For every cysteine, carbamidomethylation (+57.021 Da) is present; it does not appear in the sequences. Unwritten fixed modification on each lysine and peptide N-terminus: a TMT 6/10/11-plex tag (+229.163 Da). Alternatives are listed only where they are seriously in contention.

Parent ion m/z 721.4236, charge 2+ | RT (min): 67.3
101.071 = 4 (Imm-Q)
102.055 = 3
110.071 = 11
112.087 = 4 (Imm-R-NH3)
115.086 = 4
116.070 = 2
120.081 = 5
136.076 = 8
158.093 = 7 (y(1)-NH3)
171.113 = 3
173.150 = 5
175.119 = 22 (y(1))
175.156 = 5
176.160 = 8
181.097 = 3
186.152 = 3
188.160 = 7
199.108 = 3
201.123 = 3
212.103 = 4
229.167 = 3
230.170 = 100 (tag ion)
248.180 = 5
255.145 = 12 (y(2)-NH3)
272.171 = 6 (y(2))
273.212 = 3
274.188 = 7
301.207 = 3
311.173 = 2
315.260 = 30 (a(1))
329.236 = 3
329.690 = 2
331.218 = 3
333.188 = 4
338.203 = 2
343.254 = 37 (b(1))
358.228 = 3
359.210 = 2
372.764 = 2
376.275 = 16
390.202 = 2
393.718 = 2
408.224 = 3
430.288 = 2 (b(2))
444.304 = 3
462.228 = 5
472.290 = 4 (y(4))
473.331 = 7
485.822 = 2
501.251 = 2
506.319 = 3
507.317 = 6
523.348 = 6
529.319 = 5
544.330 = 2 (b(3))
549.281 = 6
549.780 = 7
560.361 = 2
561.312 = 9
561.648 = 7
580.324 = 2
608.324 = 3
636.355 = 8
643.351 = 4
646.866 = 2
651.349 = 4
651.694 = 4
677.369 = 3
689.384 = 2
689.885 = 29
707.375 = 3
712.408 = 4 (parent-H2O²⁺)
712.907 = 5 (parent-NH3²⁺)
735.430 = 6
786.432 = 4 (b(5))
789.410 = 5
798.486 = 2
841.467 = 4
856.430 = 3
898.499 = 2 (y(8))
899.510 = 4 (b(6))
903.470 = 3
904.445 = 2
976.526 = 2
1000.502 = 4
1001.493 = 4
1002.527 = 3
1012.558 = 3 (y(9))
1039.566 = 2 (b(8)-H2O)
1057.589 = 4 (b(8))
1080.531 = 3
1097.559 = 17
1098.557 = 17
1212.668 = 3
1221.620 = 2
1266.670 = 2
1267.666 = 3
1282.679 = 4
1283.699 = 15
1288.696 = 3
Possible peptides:
1. LSNNQLASLPR (confidence 99%)
PTMs: only the fixed ones
Calculated monoisotopic mass: 1440.8252 Da
Mass error: +5.2 ppm
Share of listed intensity explained: 40%
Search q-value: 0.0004
Protein: Carboxypeptidase N subunit 2 (CPN2, A6QP30)
Residues: 200-210
Taxon: Bos taurus
Observed mass: 1440.833 Da

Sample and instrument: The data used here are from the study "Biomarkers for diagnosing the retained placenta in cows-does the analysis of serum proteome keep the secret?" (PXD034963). Species of origin: Bos taurus. The sample: material: serum; time: 12-24 h after calving; mixed groups: retained placenta and physiologic puerperium samples plus pooled internal standard. The protein sample was treated with trypsin for digestion. Instrument | Q Exactive.